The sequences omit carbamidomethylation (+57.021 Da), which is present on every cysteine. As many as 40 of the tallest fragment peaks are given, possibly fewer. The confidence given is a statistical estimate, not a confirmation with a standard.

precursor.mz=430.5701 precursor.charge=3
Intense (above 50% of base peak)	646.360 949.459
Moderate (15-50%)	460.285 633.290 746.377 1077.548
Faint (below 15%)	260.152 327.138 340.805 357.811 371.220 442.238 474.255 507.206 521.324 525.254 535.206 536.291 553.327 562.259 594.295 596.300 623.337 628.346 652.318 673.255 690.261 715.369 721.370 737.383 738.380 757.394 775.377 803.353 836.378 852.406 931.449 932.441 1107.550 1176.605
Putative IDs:
1. IVKPDNSFELK (confident, 99%)
Mass error: -11.0 ppm
Explained intensity: 39%
Bonds covered: 6 of 10
Source protein: Calnexin (PDIGIT_LOCUS5204, A0A9W4U9Y6)
Residues: 217-227
Measured neutral mass: 1288.688 Da
Termini: one end was not made by the enzyme
Order taken from the database: S7-K11
Fragment ions:
y5	623.34
y6	737.38
y7	852.41
y8	949.46
y9	1077.55
y10	1176.61
b5	553.33
y8-H2O	931.45
y8-NH3	932.44
b8-H2O++	442.24

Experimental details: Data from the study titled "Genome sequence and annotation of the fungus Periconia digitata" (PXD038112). Taxon: Periconia digitata. The sample: strain: Y3 (CNCM I-4278); material: mycelium. Protease used: trypsin. Run on timsTOF Pro.